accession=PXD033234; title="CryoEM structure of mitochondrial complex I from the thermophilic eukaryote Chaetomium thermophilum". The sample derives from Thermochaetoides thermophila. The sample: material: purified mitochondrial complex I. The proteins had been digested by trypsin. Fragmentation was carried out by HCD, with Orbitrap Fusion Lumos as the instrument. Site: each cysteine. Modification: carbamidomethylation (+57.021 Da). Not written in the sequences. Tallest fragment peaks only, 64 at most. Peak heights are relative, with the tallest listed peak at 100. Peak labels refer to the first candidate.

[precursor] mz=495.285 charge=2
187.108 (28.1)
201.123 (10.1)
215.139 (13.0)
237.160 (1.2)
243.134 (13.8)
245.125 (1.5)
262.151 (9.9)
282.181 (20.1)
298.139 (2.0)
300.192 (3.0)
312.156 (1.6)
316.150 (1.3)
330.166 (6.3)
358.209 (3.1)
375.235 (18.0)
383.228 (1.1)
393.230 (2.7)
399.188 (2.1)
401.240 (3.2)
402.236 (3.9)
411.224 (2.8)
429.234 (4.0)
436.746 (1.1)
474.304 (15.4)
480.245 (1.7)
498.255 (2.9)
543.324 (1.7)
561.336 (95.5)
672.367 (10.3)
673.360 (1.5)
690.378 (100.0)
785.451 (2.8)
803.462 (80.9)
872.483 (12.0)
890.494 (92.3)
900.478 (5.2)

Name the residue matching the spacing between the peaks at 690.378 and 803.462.
With a residue mass of 113.084, leucine or isoleucine (L/I) matches the gap of 113.084.

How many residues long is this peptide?
The peptide has 9 residues.

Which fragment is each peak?
262.15 y2 +SR; 375.24 y3 +L; 474.30 y4 +V; 561.34 y5 +S; 690.38 y6 +E; 803.46 y7 +L; 402.24 y7^2; 890.49 y8 +S; 187.11 b2 +VS; 300.19 b3 +L; 429.23 b4 +E; 245.13 y2-17; 358.21 y3-17; 543.32 y5-18; 672.37 y6-18; 785.45 y7-18; 393.23 y7-18^2; 872.48 y8-18; 436.75 y8-18^2; 282.18 b3-18; 411.22 b4-18; 498.26 b5-18; 401.24 a4; 201.12 internal SL; 215.14 internal LE-28; 243.13 internal LE; 298.14 internal ESV-18; 312.16 internal SLE-18; 316.15 internal ESV; 330.17 internal SLE

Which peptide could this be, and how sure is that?
1) VSLESVLSR (99%)

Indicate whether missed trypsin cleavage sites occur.
None.

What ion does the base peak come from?
Ion: y6. m/z: 690.378. Corresponds to the last 6 residues (ESVLSR), charge 1+.